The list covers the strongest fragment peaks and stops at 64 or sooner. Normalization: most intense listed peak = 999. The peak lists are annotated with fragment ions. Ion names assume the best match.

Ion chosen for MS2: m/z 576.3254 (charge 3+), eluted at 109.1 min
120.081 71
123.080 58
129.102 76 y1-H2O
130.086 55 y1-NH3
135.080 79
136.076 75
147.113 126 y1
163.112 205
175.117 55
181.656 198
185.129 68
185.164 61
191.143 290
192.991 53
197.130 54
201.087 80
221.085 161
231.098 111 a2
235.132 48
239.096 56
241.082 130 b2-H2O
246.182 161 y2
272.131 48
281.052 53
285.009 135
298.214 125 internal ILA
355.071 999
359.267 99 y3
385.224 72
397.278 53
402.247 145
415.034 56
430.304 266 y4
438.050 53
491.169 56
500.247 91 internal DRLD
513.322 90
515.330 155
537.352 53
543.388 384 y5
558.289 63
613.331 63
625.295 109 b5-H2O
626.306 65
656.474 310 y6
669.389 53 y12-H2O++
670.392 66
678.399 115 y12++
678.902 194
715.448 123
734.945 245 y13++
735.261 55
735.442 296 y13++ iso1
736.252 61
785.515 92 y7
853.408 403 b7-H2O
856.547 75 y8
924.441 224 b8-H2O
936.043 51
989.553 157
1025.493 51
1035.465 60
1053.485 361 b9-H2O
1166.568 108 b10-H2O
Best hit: EEIDRLDAEILALVK
P(correct): 99%
Molecular formula: C76H131N19O26
Bonds covered: 10 of 14
Protein match: Intracellular chorismate mutase (Rv0948c, P9WIC1)
Position in protein: 34-48
Organism: Mycobacterium tuberculosis
Precursor neutral mass: 1725.954 Da

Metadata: Organism of origin: Mycobacterium tuberculosis H37Rv. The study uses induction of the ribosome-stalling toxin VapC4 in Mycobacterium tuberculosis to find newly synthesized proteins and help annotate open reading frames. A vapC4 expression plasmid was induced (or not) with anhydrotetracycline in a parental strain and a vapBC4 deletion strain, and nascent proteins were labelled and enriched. Protein cleavage by trypsin. The peptides were measured on Orbitrap Eclipse.